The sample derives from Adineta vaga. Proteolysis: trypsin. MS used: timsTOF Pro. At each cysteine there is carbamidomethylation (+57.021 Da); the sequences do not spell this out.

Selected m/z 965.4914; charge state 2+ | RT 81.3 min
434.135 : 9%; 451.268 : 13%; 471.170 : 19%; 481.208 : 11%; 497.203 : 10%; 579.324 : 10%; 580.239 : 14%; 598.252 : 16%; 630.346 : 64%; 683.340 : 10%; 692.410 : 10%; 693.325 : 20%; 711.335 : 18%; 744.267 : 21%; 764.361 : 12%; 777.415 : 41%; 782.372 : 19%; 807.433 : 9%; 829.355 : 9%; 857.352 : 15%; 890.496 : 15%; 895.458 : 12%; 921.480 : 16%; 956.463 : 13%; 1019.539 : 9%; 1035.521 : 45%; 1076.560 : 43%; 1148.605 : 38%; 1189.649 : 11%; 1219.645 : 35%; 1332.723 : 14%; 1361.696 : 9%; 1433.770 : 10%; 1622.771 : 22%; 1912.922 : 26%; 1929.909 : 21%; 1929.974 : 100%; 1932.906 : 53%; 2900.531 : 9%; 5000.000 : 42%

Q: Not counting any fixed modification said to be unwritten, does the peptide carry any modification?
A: No modification to report.

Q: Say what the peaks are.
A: y(3) 451.268 | b(4) 497.203 | y(4) 579.324 | b(5)-H2O 580.239 | b(5) 598.252 | a(6) 683.340 | y(5) 692.410 | b(6)-H2O 693.325 | b(6) 711.335 | b(7)-H2O 764.361 | b(7) 782.372 | y(6) 807.433 | b(8) 895.458 | y(7) 921.480 | y(8) 1035.521 | y(9) 1148.605 | y(10) 1219.645 | y(11) 1332.723 | y(12) 1433.770 | prec 1929.974

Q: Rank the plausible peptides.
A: YGFETLALNNDLQLYR (near certain, 99%)

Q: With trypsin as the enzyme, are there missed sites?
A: None present.

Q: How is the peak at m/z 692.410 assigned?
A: m/z 692.410 is identified as y(5), representing the last 5 residues (LQLYR), charge 1+.